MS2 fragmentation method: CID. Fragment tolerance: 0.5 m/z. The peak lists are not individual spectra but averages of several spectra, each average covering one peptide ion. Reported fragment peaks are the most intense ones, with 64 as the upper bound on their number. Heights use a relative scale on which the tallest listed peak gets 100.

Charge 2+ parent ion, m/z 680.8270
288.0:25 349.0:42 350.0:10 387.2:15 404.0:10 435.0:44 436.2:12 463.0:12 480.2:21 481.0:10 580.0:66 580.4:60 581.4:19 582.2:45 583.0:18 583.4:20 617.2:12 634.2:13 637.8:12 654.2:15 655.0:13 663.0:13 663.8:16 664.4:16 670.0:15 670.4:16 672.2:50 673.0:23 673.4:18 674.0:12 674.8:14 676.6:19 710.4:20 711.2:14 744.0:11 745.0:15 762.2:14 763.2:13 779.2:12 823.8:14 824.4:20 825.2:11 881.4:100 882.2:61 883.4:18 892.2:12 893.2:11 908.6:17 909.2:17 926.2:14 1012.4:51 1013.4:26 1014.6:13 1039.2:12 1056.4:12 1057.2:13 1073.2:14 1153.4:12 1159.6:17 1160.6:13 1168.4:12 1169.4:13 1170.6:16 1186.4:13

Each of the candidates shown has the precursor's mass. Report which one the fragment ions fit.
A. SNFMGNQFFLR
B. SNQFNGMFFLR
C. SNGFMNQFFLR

Final answer: A, SNFMGNQFFLR.

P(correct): 99%
Matched peaks: 881.4 is y7 | 580.0 is y9(2+) | 1012.4 is y8 | 672.2 is parent-18(2+) | 582.2 is y4 | 435.0 is y3 | 349.0 is b3 | 1013.4 is y8 M+1 | 288.0 is y2 | 480.2 is b4 | 710.4 is y5 | 824.4 is y6 | 1159.6 is y9 | 909.2 is b8-17 | 762.2 is b7-17 | 926.2 is b8 | 1073.2 is b9 | 634.2 is b6-17 | 1169.4 is b10-17 | 1186.4 is b10 | 1160.6 is y9 M+1 | 463.0 is b4-17 | 1056.4 is b9-17 | 1168.4 is b10-18 | 779.2 is b7